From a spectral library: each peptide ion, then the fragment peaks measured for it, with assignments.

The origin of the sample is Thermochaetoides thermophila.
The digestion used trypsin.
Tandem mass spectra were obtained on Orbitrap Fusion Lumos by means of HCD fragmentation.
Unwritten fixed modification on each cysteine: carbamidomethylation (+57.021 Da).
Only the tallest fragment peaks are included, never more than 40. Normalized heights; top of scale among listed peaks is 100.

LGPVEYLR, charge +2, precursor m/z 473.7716
197.128 15 int PV
226.155 4
229.118 1 int VE
254.150 5 int GPV
268.166 2 b3
271.176 2 y2-NH3
288.203 4 y2
326.171 4 int PVE
339.239 3
355.198 1
379.714 2 y6-H2O 2+
383.193 2 int GPVE
388.719 85 y6 2+
408.716 5 y7-NH3 2+
417.229 11 y7 2+
420.209 1
434.240 1 y3-NH3
451.266 26 y3
489.235 2 int PVEY
533.293 2
562.298 5 y4-H2O
563.283 1 y4-NH3
580.309 100 y4
679.377 67 y5
689.362 1
719.372 3
776.429 37 y6
815.442 1 y7-H2O
816.425 5 y7-NH3
833.451 64 y7
ID confidence: firm